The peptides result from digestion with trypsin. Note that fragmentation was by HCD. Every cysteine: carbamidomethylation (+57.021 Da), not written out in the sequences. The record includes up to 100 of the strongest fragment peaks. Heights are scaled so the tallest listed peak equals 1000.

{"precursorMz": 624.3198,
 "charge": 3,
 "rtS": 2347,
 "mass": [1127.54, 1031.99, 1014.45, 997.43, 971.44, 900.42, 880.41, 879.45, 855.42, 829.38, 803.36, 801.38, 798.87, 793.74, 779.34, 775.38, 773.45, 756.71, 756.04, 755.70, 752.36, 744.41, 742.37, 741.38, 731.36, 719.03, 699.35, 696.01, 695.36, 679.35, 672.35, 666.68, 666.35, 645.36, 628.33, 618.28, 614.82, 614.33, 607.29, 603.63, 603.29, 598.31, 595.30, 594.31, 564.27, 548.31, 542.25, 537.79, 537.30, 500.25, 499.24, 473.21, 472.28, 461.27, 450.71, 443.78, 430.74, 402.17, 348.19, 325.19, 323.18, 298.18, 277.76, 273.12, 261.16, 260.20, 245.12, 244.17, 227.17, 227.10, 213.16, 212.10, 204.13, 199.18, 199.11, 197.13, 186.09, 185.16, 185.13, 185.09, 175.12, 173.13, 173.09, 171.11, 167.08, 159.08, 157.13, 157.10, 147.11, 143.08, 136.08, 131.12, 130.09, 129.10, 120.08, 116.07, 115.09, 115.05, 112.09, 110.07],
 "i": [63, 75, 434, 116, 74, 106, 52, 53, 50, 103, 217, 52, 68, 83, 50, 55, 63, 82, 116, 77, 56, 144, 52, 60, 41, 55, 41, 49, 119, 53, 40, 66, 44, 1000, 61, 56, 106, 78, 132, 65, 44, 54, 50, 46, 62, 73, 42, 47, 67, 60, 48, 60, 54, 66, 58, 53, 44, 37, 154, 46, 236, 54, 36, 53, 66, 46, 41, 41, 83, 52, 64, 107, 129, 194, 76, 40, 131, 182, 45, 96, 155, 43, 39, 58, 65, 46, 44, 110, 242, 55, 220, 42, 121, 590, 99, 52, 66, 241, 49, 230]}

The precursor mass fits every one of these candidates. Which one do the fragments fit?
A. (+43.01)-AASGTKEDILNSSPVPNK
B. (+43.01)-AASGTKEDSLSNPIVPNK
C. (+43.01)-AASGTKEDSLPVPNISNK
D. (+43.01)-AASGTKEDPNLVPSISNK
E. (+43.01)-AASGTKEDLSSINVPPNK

Selected: D, (+43.01)-AASGTKEDPNLVPSISNK.

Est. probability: 0.85
Peak annotations: {"b1": 115.05, "y1-H2O": 129.10, "y1-NH3": 130.09, "y1": 147.11, "b2": 186.09, "a3": 245.12, "y2": 261.16, "b3": 273.12, "internal PSI": 298.18, "y6^2": 323.18, "internal PNL": 325.19, "y3": 348.19, "b9^2": 450.71, "y4": 461.27, "b6-NH3": 542.25, "y5": 548.31, "b11^2": 564.27, "y6-NH3": 628.33, "y6": 645.36, "y7": 744.41, "b8": 803.36, "b9": 900.42, "b10-NH3": 997.43, "b10": 1014.45, "b11": 1127.54}